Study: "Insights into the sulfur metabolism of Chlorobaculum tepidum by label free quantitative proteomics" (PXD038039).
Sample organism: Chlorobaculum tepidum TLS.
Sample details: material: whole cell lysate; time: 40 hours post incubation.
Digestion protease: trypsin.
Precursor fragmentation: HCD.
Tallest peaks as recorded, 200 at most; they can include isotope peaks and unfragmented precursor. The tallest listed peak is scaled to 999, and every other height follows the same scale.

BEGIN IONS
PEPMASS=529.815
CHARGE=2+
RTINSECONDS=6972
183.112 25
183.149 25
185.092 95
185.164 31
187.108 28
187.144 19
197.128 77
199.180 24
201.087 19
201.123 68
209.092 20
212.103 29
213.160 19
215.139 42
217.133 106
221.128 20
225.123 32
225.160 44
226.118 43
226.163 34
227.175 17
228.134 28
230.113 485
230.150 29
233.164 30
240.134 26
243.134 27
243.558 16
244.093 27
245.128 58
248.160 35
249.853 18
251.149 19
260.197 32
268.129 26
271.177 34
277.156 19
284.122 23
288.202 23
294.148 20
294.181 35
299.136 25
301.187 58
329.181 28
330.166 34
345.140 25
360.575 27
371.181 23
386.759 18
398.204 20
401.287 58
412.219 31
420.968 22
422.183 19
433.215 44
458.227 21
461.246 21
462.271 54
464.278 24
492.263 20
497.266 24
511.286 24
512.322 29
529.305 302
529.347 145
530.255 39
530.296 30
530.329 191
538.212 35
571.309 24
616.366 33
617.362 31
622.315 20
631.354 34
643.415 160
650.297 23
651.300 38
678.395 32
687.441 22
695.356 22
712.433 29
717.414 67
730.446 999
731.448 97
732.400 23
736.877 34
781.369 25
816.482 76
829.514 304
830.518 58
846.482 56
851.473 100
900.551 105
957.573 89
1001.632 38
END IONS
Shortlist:
1. TGAVSIELLR, firm, 99%
Modifications: none
Matched intensity: 51%
Cleavages seen: 7 of 9
Protein match: Threonylcarbamoyl-AMP synthase (CT1715, Q8KBR8)
Protein's organism: Chlorobaculum tepidum
Order not fixed by the main ion series: I6-E7, L9-R10
Fragment assignments: 183.112 [int. SI-H2O] | 187.108 [int. VS] | 199.180 [int. LL-CO] | 201.123 [int. SI] | 212.103 [b3-H2O+] | 215.139 [int. IE-CO] | 225.123 [int. IE-H2O] | 227.175 [int. LL] | 228.134 [int. GAV] | 230.113 [b3+] | 243.134 [int. IE] | 271.177 [y2-NH3+] | 288.202 [y2+] | 301.187 [a4+] | 329.181 [b4+] | 330.166 [int. SIE] | 398.204 [b5-H2O+] | 401.287 [y3+] | 511.286 [b6-H2O+] | 512.322 [y4-H2O+] | 643.415 [y5+] | 712.433 [y6-H2O+] | 730.446 [y6+] | 731.448 [y6+ isotope] | 829.514 [y7+] | 830.518 [y7+ isotope] | 900.551 [y8+] | 957.573 [y9+]